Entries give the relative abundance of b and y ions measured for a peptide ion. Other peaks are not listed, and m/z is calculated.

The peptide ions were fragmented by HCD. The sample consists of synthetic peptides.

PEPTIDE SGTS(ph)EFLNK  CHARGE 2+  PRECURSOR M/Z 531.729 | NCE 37
145.061, 70 [b2]
147.113, 700 [y1]
246.108, 50 [b3]
261.156, 1000 [y2]
374.240, 310 [y3]
521.308, 400 [y4]
650.351, 250 [y5]

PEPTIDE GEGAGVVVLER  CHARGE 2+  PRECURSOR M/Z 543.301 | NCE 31
175.119, 90 [y1]
187.071, 380 [b2]
244.093, 390 [b3]
304.162, 70 [y2]
315.130, 110 [b4]
417.246, 170 [y3]
471.220, 40 [b6]
516.314, 420 [y4]
615.382, 1000 [y5]
714.451, 200 [y6]
771.472, 960 [y7]
842.509, 150 [y8]
899.531, 580 [y9]

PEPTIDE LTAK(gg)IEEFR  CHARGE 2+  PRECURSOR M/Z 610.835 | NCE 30
175.119, 200 [y1]
215.139, 200 [b2]
322.187, 230 [y2]
451.230, 200 [y3]
468.251, 280 [y6 2+]
503.769, 540 [y7 2+]
528.314, 150 [b4]
554.293, 340 [y8 2+]
580.273, 590 [y4]
641.398, 90 [b5]
693.357, 1000 [y5]
935.495, 450 [y6]
1006.532, 700 [y7]
1107.579, 120 [y8]

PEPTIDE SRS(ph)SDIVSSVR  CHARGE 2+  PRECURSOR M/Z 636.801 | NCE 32
175.119, 600 [y1]
244.140, 360 [b2]
274.187, 90 [y2]
361.219, 160 [y3]
411.139, 190 [b3]
448.251, 450 [y4]
547.320, 320 [y5]
593.285, 110 [y10 2+]
613.198, 530 [b5]
660.404, 1000 [y6]
726.282, 280 [b6]
775.431, 200 [y7]
825.350, 250 [b7]
862.463, 610 [y8]
1029.461, 180 [y9]

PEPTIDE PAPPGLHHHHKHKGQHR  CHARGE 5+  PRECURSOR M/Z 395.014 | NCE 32
169.097, 330 [b2]
175.119, 510 [y1]
313.180, 190 [y5 2+]
343.193, 300 [y8 3+]
381.710, 620 [y6 2+]
388.880, 230 [y9 3+]
420.224, 170 [b5]
434.566, 210 [y10 3+]
445.757, 190 [y7 2+]
497.258, 730 [y4]
514.286, 530 [y8 2+]
536.954, 240 [y13 3+]
569.305, 1000 [y14 3+]
582.816, 420 [y9 2+]
625.353, 360 [y5]
651.345, 210 [y10 2+]
762.412, 330 [y6]
804.928, 130 [y13 2+]
890.507, 100 [y7]

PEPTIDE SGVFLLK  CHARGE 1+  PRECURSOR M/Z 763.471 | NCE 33
145.061, 10 [b2]
147.113, 200 [y1]
244.129, 860 [b3]
260.197, 440 [y2]
373.281, 340 [y3]
391.198, 1000 [b4]
504.282, 740 [b5]
520.349, 320 [y4]
617.366, 130 [b6]
619.418, 40 [y5]

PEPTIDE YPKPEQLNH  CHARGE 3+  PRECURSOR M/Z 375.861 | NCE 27
156.077, 210 [y1]
270.120, 120 [y2]
369.182, 210 [y6 2+]
372.190, 20 [b6 2+]
383.204, 80 [y3]
433.230, 240 [y7 2+]
481.756, 510 [y8 2+]
511.262, 80 [y4]
640.305, 40 [y5]
737.358, 1000 [y6]
865.453, 20 [y7]

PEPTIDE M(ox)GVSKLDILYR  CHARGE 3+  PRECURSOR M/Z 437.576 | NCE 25
175.119, 95 [y1]
205.064, 95 [b2]
226.137, 95 [y3 2+]
282.679, 48 [y4 2+]
304.133, 143 [b3]
338.182, 619 [y2]
374.189, 95 [b7 2+]
451.266, 1000 [y3]
460.782, 143 [y7 2+]
504.298, 810 [y8 2+]
553.832, 238 [y9 2+]
564.350, 476 [y4]
582.343, 714 [y10 2+]
679.377, 476 [y5]
747.371, 95 [b7]
792.461, 238 [y6]

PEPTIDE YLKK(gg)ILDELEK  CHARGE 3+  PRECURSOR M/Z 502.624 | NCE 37
147.113, 530 [y1]
276.155, 520 [y2]
277.155, 270 [b2]
324.197, 30 [b4 2+]
389.239, 410 [y3]
405.250, 60 [b3]
518.282, 510 [y4]
615.359, 290 [y9 2+]
615.858, 180 [b9 2+]
633.309, 1000 [y5]
647.388, 200 [b4]
671.901, 150 [y10 2+]
746.393, 950 [y6]
760.472, 120 [b5]
859.477, 430 [y7]
988.583, 60 [b7]
1101.615, 200 [y8]

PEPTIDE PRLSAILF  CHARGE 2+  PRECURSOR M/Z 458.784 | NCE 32
166.086, 430 [y1]
254.161, 30 [b2]
279.170, 130 [y2]
454.277, 20 [b4]
525.314, 420 [b5]
638.398, 1000 [b6]
751.482, 290 [b7]

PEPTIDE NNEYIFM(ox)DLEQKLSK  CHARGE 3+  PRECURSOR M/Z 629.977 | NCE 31
147.113, 180 [y1]
229.093, 380 [b2]
234.145, 260 [y2]
347.229, 110 [y3]
358.136, 200 [b3]
423.258, 70 [y7 2+]
475.324, 90 [y4]
480.772, 30 [y8 2+]
521.199, 50 [b4]
554.289, 170 [y9 2+]
603.382, 140 [y5]
627.824, 1000 [y10 2+]
684.366, 600 [y11 2+]
732.425, 160 [y6]
765.897, 390 [y12 2+]
830.419, 240 [y13 2+]
845.509, 100 [y7]
871.409, 40 [b14 2+]
887.440, 60 [y14 2+]
960.536, 220 [y8]
1107.571, 120 [y9]
1254.640, 170 [y10]